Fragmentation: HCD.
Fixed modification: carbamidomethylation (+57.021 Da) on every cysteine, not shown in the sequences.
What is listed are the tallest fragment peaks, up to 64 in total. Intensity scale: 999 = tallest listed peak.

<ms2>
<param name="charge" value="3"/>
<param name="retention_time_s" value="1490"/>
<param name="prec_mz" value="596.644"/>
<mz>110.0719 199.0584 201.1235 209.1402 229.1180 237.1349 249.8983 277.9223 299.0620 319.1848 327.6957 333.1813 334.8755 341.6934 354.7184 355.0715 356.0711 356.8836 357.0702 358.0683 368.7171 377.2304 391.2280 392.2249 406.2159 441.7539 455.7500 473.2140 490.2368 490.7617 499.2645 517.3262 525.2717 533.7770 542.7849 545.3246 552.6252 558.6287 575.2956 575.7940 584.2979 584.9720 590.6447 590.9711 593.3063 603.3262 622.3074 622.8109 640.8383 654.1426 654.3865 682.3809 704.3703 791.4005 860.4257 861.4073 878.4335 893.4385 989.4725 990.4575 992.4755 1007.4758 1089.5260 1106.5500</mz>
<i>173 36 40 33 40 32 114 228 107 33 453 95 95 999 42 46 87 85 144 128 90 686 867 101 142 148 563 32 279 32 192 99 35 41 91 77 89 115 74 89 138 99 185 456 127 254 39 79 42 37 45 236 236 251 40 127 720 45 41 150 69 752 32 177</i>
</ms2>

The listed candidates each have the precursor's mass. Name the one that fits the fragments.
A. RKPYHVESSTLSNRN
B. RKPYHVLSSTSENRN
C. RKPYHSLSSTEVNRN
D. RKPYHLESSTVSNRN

Pick A, RKPYHVESSTLSNRN. Count the b and y ions that match: 16 for A, 7 for B, 6 for C and 6 for D.

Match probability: 99%
Ions assigned:
490.2368: y4
603.3262: y5
704.3703: y6
791.4005: y7
878.4335: y8
1007.4758: y9
1106.5500: y10
622.3074: y11^2+
545.3246: b4
682.3809: b5
341.6934: b5^2+
391.2280: b6^2+
455.7500: b7^2+
499.2645: b8^2+
542.7849: b9^2+
593.3063: b10^2+
473.2140: y4-17
860.4257: y8-18
861.4073: y8-17
989.4725: y9-18
990.4575: y9-17
1089.5260: y10-17
333.1813: b5-17^2+
533.7770: b9-18^2+
584.2979: b10-18^2+
640.8383: b11-18^2+
517.3262: a4
654.3865: a5
590.6447: prec-18^3+
590.9711: prec-17^3+
201.1235: internal LS
209.1402: internal HV-28
229.1180: internal VE
237.1349: internal HV
110.0719: imm H